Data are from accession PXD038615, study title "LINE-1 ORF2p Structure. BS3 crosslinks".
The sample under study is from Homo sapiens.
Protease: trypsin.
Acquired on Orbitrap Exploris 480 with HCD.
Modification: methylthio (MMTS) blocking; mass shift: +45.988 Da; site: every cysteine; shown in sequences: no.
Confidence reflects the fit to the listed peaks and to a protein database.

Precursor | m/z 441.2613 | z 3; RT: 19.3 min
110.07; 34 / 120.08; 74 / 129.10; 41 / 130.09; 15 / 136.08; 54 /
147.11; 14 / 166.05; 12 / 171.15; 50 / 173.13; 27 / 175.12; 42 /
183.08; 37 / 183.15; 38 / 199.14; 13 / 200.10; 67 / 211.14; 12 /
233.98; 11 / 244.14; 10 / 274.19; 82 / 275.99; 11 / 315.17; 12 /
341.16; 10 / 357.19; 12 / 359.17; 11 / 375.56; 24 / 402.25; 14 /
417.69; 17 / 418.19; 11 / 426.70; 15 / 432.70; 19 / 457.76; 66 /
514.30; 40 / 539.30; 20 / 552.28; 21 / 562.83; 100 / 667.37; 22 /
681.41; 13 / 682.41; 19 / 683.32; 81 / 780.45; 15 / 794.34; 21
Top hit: KSINVIQHINR
How sure: 0.90
Modifications: none; Chemical formula: C57H100N20O16; Calculated mass: 1320.7626 Da; Share of listed intensity explained: 12%; Bond coverage: 5 of 10; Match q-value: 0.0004; Protein match: LINE-1 retrotransposable element ORF2 protein (O00370); Organism: Homo sapiens; Measured neutral mass: 1320.762 Da
Annotation:
110.07; 34 = imm H / 120.08; 74 = ? / 129.10; 41 = ? / 130.09; 15 = ? / 136.08; 54 = ? /
147.11; 14 = ? / 166.05; 12 = ? / 171.15; 50 = ? / 173.13; 27 = ? / 175.12; 42 = y1 /
183.08; 37 = ? / 183.15; 38 = ? / 199.14; 13 = ? / 200.10; 67 = ? / 211.14; 12 = ? /
233.98; 11 = ? / 244.14; 10 = ? / 274.19; 82 = ? / 275.99; 11 = ? / 315.17; 12 = ? /
341.16; 10 = ? / 357.19; 12 = ? / 359.17; 11 = ? / 375.56; 24 = ? / 402.25; 14 = y3 /
417.69; 17 = ? / 418.19; 11 = ? / 426.70; 15 = ? / 432.70; 19 = ? / 457.76; 66 = ? /
514.30; 40 = ? / 539.30; 20 = y4 / 552.28; 21 = ? / 562.83; 100 = ? / 667.37; 22 = y5 /
681.41; 13 = ? / 682.41; 19 = ? / 683.32; 81 = ? / 780.45; 15 = y6 / 794.34; 21 = ?